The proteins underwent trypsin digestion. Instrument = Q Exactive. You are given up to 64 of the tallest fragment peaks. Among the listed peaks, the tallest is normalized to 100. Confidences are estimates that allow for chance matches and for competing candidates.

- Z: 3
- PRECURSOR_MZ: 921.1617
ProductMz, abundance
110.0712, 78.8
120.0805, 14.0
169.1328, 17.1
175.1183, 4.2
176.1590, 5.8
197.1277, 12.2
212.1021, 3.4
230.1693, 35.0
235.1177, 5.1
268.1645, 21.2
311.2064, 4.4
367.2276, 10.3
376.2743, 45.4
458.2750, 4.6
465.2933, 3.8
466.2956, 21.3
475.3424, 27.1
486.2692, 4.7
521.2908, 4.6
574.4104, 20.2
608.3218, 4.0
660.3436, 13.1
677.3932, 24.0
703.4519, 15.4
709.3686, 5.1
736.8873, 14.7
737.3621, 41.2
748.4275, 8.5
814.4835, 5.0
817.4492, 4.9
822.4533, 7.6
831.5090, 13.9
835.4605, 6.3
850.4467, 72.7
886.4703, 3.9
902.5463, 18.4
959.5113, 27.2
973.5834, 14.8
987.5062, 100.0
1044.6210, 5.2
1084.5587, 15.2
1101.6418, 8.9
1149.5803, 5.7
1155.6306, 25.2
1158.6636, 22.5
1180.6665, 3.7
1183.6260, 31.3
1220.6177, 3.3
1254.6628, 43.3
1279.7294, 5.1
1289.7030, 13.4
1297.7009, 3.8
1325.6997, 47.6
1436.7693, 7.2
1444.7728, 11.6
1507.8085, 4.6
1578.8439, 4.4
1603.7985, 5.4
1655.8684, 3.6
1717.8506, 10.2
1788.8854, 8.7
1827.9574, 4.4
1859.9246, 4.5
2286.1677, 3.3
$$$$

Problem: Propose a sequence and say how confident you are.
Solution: [TMT6plex]-YGASELHPVAAFMGGAAAQEVVK[TMT6plex]
Confidence: 0.99

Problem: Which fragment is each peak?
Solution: 987.51 is b(7)+, 110.07 is Imm-H, 850.45 is b(6)+, 1325.70 is b(11)+, 376.27 is y(1)+, 1254.66 is b(10)+, 737.36 is b(5)+, 230.17 is cleaved tag, 1183.63 is b(9)+, 959.51 is a(7)+, 475.34 is y(2)+, 1155.63 is a(9)+, 1158.66 is y(10)+, 268.16 is internal PVA, 574.41 is y(3)+, 902.55 is y(6)+, 169.13 is internal PV-CO, 703.45 is y(4)+, 1084.56 is b(8)+, 973.58 is y(7)+, 736.89 is b(12)++, 120.08 is Imm-F, 831.51 is y(5)+, 1289.70 is y(11)+, 197.13 is internal PV, 1717.85 is b(15)+, 1101.64 is y(9)+, 1788.89 is b(16)+, 822.45 is a(6)+, 1436.77 is y(12)+, 1603.80 is b(13)+, 1044.62 is y(8)+, 709.37 is a(5)+, 235.12 is internal HP, 814.48 is y(5)-NH3+, 486.27 is internal PVAAF, 521.29 is b(3)+, 1507.81 is y(13)+, 1859.92 is b(17)+, 1578.84 is y(14)+, 608.32 is b(4)+, 1297.70 is a(11)+